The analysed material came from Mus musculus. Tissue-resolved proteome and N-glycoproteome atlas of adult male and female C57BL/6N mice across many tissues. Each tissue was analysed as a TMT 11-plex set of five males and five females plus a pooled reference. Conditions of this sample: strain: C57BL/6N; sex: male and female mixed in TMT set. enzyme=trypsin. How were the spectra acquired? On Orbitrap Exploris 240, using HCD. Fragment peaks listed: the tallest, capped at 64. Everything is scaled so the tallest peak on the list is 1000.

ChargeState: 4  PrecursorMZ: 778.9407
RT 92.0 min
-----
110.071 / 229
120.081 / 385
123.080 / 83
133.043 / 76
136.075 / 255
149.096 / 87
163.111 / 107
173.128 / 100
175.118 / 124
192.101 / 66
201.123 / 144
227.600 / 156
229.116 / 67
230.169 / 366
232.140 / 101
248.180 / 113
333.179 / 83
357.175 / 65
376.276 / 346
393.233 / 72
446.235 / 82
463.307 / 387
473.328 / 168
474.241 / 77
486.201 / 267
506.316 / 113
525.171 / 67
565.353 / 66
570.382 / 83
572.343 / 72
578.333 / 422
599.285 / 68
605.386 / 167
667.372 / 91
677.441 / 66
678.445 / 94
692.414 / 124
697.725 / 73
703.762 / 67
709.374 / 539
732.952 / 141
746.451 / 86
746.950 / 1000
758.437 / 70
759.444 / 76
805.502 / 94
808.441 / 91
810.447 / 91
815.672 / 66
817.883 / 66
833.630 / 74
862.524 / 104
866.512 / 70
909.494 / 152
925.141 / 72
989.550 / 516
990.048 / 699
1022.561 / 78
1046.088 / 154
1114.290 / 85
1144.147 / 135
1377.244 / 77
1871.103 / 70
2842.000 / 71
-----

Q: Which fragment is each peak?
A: 746.95 (b9^2); 990.05 (b13^2 isotope); 709.37 (y4); 989.55 (b13^2); 578.33 (y3); 463.31 (y2); 230.17 (whole tag); 376.28 (y1); 486.20 (int. PLC[Carbamidomethyl]D); 136.08 (imm. Y); 605.39 (b3); 1046.09 (b14^2); 909.49 (y6); 201.12 (int. SL); 1144.15 (b16-H2O^2); 692.41 (b4); 506.32 (b2); 862.52 (b6); 173.13 (int. SL-CO); 805.50 (b5); 808.44 (y5); 1022.56 (b7); 133.04 (imm. C(cam)); 697.73 (y14^3); 393.23 (b1); 599.29 (int. PLC[Carbamidomethyl]DL); 229.12 (int. DL)

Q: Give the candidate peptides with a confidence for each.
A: [TMT6plex]-YLVSLGC[Carbamidomethyl]IK[TMT6plex]PLC[Carbamidomethyl]DLLTVMDSK[TMT6plex]
Certainty: 0.99

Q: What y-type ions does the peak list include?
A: y1, y2, y3, y4, y5, y6 and y14.

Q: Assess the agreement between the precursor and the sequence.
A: The error is -0.6 ppm, given a calculated m/z of 778.9411.